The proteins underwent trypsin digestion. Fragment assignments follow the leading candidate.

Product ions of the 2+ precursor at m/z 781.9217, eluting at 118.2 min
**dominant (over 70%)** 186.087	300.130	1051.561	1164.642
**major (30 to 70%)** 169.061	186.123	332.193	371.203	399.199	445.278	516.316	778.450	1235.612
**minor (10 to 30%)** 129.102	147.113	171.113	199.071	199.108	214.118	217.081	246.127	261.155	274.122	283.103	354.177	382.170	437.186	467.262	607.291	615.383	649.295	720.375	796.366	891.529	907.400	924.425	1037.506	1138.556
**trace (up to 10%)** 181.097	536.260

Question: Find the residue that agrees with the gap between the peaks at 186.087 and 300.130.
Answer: Subtraction gives 114.043, which matches the residue mass of asparagine (N) (114.043).

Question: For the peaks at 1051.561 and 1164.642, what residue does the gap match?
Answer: With a residue mass of 113.084, leucine or isoleucine (L/I) matches the gap of 113.081.

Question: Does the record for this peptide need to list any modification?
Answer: Yes, specifically carbamidomethylation on C6.

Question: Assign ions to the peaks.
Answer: 147.11: y1 +K, 332.19: y3 +GQ, 445.28: y4 +I, 516.32: y5 +A, 615.38: y6 +V, 778.45: y7 +Y, 891.53: y8 +I, 1051.56: y9 +C(cam), 1164.64: y10 +I, 186.09: b2 +GQ, 300.13: b3 +N, 399.20: b4 +V, 129.10: y1-H2O, 169.06: b2-NH3, 283.10: b3-NH3, 382.17: b4-NH3, 371.20: a4, 171.11: int. VA, 186.12: int. NV-CO, 214.12: int. NV, 246.13: int. IC(cam)-CO, 274.12: int. IC(cam), 437.19: int. C(cam)IY

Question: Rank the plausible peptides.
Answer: GQNVIC(cam)IYVAIGQK, confident, 99%
Likely co-fragmented peptide: ESLPTIQFC(cam)IDNK (2+), giving 217.08: b2, 261.16: y2, 649.30: y5, 796.37: y6, 924.43: y7, 1037.51: y8, 1138.56: y9, 1235.61: y10